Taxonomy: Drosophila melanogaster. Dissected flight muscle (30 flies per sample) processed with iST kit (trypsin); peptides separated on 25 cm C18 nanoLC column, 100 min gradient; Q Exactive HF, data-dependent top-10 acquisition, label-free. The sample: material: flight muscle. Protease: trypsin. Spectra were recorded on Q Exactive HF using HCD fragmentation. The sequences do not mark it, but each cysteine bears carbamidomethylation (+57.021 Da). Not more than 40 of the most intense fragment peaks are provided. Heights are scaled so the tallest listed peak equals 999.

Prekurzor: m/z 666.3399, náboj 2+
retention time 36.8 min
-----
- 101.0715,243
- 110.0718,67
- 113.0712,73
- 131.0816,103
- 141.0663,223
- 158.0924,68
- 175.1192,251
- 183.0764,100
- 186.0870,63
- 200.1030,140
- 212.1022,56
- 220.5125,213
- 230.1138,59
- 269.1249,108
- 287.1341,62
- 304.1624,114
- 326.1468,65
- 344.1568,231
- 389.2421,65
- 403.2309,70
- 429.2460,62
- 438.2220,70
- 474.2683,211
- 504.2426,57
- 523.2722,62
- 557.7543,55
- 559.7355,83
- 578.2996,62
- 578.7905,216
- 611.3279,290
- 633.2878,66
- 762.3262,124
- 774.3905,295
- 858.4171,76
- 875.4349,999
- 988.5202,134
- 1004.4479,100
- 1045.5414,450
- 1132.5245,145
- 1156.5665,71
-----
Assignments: immonium Q = 101.0715, immonium H = 110.0718, a2 = 131.0816, b2-H2O = 141.0663, y1-NH3 = 158.0924, y1 = 175.1192, int QG = 186.0870, int TQ-H2O = 212.1022, int TQ = 230.1138, b3-H2O = 269.1249, b3 = 287.1341, y2 = 304.1624, b4-H2O = 326.1468, b4 = 344.1568, y3 = 403.2309, y7^2 = 438.2220, y4 = 474.2683, y9^2 = 523.2722, y10-H2O^2 = 578.2996, y10-NH3^2 = 578.7905, y5 = 611.3279, y6 = 774.3905, b8 = 858.4171, y7 = 875.4349, y8 = 988.5202, y9 = 1045.5414, y10-NH3 = 1156.5665
Peptide matches:
1. GTQGITYHAVER (99%)
Calculated monoisotopic mass: 1330.6630 Da; Bonds covered: 9 of 11; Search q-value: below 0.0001; From protein: Protein Obscurin (Obsc, A8DYP0); Taxon: Drosophila melanogaster; Precursor neutral mass: 1330.665 Da; Order not fixed by the main ion series: G1-Q3
Another precursor seems to contribute: AQQELEEAEER/2 at m/z 666.31, with b2 = 200.1030, y4 = 504.2426, y5 = 633.2878, y6 = 762.3262, y8 = 1004.4479